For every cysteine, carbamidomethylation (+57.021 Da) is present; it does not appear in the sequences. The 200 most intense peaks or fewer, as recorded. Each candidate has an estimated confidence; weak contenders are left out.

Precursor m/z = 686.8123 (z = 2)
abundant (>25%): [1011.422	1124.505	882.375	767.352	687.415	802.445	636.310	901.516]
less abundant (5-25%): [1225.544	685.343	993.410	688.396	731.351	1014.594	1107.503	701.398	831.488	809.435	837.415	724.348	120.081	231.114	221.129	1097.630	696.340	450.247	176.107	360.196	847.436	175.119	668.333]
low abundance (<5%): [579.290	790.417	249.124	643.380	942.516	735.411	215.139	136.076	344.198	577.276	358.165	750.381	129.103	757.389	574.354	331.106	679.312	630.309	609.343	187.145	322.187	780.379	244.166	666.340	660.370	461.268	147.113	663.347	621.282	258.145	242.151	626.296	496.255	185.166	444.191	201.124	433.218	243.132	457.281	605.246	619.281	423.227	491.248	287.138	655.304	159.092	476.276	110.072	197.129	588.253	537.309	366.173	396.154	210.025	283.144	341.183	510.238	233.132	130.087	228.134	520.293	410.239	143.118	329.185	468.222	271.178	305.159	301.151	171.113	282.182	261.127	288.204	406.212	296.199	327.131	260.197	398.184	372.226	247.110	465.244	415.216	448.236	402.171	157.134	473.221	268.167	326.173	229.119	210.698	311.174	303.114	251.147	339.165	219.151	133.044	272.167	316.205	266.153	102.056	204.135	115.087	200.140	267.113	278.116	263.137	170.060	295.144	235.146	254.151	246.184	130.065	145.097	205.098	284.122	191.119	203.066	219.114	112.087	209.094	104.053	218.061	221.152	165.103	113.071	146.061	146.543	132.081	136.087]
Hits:
* FTLEDMGEQFR - high, 90%
Modified residues: none
Elemental formula: C60H89N15O20S
Theoretical neutral mass: 1371.6129 Da
Explained intensity: 53%
Backbone bonds with an ion: 10 of 10
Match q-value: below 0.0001
Protein: signal-recognition-particle GTPase (BN1205_097130, B6K8Z8)
Position in protein: 400-410
Species: Toxoplasma gondii
Measured neutral mass: 1371.610 Da
Ions assigned: immonium E 102.056, immonium M 104.053, immonium R-17 112.087, immonium F 120.081, y1 175.119, internal-TL-28 187.145, internal-TL-18 197.129, internal-TL 215.139, a2 221.129, b2-18 231.114, internal-LE 243.132, b2 249.124, y2-17 305.159, y2 322.187, b3-18 344.198, y3-17 433.218, y3 450.247, b4 491.248, y4 579.290, y5-17 619.281, y5 636.310, y6 767.352, y7 882.375, y8-18 993.410, y8 1011.422, y9 1124.505, y10 1225.544
Looks chimeric with: LVM[+15.9949]LVTGIENIR [z=2] - y2 288.204, b3 360.196, y6 701.398, y7 802.445, y8 901.516, y9 1014.594

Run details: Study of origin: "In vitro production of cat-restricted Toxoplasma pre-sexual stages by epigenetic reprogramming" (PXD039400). The study covers Homo sapiens and Toxoplasma gondii RH. Conditions of this sample: strain: RH AP2XII-1 mAID / AP2XI-2 mAID; material: infected human foreskin fibroblast cells; genotype: AP2XII-1 and AP2XI-2 conditional double knockdown (auxin-inducible degron); treatment: indole-3-acetic acid (AP2 depletion); time: 48 h; medium: DMEM with 10% fetal bovine serum. Enzyme: trypsin. Instrument | Q Exactive HF.